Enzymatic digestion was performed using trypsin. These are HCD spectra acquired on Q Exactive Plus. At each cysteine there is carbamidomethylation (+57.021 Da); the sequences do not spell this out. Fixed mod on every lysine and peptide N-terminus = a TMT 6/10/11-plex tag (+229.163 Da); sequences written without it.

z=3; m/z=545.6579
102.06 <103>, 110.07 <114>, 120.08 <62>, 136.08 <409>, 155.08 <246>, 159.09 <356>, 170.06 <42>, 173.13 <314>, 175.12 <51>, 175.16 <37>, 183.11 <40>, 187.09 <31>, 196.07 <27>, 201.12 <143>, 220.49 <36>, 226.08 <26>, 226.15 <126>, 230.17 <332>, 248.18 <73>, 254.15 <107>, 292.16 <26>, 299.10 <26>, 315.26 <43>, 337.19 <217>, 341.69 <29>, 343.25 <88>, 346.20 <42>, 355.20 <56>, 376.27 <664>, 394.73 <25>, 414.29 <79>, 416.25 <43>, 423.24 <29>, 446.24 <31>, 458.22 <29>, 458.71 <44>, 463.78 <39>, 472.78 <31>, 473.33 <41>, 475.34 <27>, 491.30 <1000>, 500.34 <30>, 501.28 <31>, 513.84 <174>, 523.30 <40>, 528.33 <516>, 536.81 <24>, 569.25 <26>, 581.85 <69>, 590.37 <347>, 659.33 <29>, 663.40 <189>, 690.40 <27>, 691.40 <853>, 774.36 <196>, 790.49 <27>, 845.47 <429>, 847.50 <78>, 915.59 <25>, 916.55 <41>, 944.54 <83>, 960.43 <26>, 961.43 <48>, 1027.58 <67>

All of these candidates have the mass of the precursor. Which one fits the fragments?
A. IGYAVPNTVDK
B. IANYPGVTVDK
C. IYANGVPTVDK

Candidate B: IANYPGVTVDK. For the b and y ions, the match counts are 6 for A, 12 for B and 7 for C.

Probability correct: 99%
Ions assigned: 376.27 -> y1, 491.30 -> y2, 590.37 -> y3, 790.49 -> y5, 847.50 -> y6, 472.78 -> y7^2+, 343.25 -> b1, 414.29 -> b2, 528.33 -> b3, 691.40 -> b4, 845.47 -> b6, 944.54 -> b7, 463.78 -> y7-18^2+, 1027.58 -> b8-18, 315.26 -> a1, 500.34 -> a3, 663.40 -> a4, 155.08 -> int. PG, 173.13 -> int. VT-28, 183.11 -> int. VT-18, 201.12 -> int. VT, 254.15 -> int. PGV, 355.20 -> int. PGVT, 136.08 -> imm Y, 230.17 -> tag ion